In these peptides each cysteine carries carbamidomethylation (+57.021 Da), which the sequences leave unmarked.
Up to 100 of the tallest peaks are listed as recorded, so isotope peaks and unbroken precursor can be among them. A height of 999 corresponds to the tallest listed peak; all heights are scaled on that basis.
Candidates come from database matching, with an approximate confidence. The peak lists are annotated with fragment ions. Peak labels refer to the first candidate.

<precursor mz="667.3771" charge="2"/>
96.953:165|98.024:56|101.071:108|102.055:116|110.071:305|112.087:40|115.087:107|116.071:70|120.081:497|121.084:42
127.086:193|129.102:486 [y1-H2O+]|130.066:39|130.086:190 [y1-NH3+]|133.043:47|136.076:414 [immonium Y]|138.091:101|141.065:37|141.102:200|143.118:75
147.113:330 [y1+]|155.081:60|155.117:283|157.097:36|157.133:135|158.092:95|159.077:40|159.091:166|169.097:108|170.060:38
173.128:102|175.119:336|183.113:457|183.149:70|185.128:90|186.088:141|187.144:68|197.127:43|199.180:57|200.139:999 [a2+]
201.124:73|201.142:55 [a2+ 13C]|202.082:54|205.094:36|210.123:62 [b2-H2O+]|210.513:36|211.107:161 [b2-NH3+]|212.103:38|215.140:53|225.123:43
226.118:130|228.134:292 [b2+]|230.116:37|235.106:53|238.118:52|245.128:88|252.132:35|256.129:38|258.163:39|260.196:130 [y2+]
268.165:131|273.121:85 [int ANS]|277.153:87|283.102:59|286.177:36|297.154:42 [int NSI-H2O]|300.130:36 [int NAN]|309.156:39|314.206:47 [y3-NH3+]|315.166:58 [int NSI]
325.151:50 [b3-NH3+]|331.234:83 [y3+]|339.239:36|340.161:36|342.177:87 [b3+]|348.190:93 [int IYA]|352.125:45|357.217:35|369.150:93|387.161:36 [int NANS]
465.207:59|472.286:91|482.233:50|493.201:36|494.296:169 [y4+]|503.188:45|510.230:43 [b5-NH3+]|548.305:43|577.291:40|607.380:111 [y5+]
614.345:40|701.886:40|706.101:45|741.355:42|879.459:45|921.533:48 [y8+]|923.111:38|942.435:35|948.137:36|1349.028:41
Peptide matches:
1. NLNANSIIYALK (confidence 50%)
2. NLNANSILYALK (confidence 50%)
The sequence fits with Ile and with Leu.
Neutral mass: 1332.740 Da

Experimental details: Proteolysis: trypsin. The fragments were produced by HCD.